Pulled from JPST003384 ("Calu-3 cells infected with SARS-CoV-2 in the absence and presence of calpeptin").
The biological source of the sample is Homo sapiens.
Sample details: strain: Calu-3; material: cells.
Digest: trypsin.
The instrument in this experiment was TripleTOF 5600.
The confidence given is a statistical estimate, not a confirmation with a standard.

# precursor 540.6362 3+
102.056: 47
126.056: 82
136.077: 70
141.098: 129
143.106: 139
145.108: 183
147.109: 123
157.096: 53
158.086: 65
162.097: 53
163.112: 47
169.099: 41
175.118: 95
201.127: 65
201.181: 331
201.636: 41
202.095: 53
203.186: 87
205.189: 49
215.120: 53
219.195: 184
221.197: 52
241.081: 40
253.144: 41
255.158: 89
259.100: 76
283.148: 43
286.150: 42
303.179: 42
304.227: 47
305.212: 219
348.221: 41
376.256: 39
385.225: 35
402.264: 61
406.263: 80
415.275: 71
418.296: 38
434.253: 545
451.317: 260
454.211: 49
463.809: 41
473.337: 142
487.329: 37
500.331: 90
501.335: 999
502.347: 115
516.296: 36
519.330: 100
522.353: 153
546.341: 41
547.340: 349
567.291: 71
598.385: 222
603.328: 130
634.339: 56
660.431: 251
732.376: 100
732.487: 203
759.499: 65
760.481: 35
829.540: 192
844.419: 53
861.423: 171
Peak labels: y(1)+ +R (175.118), y(2)+ +Q (303.179), y(4)+ +NV (516.296), y(5)+ +S (603.328), y(6)+ +E (732.376), y(7)+ +E (861.423), b(1)+ +(itraq8)-E (434.253), b(2)+ +I (547.340), b(3)+ +L (660.431), b(4)+ +V (759.499), y(2)-NH3+ (286.150), y(3)-NH3+ (385.225), a(1)+ (406.263), immonium E (102.056)
Top hit: (itraq8)-EILVEESNVQR (confidence 99%)
Explained intensity: 26%; Protein: Serine/threonine-protein phosphatase 4 catalytic subunit (PPP4C, P60510); Protein positions: 34-44; Protein's organism: Homo sapiens; Precursor neutral mass: 1618.887 Da; Order not shown by the fragments: N8-V9